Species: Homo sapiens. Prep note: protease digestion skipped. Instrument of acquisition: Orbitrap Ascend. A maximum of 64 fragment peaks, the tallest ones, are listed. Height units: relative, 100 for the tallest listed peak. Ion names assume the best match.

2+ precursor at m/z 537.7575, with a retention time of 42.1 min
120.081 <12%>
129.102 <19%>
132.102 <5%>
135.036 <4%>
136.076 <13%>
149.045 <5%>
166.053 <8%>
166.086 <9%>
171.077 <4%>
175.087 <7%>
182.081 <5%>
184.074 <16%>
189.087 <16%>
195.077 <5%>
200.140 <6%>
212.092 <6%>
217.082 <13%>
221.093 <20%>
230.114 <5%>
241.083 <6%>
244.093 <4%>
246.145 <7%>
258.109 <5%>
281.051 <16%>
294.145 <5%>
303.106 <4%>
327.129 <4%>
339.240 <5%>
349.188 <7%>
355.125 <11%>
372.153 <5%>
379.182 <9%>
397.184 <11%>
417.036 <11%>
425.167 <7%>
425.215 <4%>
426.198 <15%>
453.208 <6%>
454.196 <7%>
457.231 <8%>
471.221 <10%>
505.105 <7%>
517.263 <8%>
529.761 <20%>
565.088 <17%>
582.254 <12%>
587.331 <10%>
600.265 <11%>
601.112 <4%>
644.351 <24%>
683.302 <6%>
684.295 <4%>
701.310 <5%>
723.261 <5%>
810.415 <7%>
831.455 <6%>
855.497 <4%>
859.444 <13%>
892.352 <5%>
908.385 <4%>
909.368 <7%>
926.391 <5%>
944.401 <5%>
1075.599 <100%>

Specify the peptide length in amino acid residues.
It contains 9 residues.

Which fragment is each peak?
132.10,y1+
246.15,y2+
258.11,b2+
372.15,b3+
471.22,b4+
600.27,b5+
701.31,b6+
241.08,b2-NH3+
355.13,b3-NH3+
453.21,b4-H2O+
454.20,b4-NH3+
582.25,b5-H2O+
683.30,b6-H2O+
926.39,b8-NH3+
230.11,a2+

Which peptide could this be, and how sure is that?
QENVETQNL, probability 99%

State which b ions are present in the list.
b2, b3, b4, b5 and b6.